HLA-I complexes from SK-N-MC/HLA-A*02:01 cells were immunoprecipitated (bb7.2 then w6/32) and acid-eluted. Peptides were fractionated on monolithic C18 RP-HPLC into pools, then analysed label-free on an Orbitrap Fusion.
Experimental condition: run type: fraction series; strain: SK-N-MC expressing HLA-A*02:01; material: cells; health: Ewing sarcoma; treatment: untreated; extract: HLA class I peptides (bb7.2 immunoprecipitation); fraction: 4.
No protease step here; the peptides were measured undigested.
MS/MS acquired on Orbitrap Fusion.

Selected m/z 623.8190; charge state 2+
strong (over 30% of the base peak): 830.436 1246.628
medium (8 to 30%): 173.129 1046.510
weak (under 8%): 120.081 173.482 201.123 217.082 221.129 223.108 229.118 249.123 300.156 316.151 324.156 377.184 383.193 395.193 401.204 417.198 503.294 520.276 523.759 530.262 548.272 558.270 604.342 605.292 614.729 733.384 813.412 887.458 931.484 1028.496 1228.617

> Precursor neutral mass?
The expression (m/z − 1.00728) × 2 evaluates to 1245.623 Da.

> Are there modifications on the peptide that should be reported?
The answer is no.

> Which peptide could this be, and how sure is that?
* SLDTPETNRTL [99%]

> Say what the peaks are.
a2 173.129
b2 201.123
b3 316.151
b4 417.198
y4 503.294
y9²⁺ 523.759
b10²⁺ 558.270
y5 604.342
y6 733.384
y7-NH3 813.412
y7 830.436
y8 931.484
y9-H2O 1028.496
y9 1046.510
precursor 1246.628

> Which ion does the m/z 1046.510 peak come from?
For m/z 1046.510, the assignment is y9: the last 9 residues (DTPETNRTL), charge 1+.

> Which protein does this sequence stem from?
Cullin-7 (CUL7, Q14999), residues 672 to 682.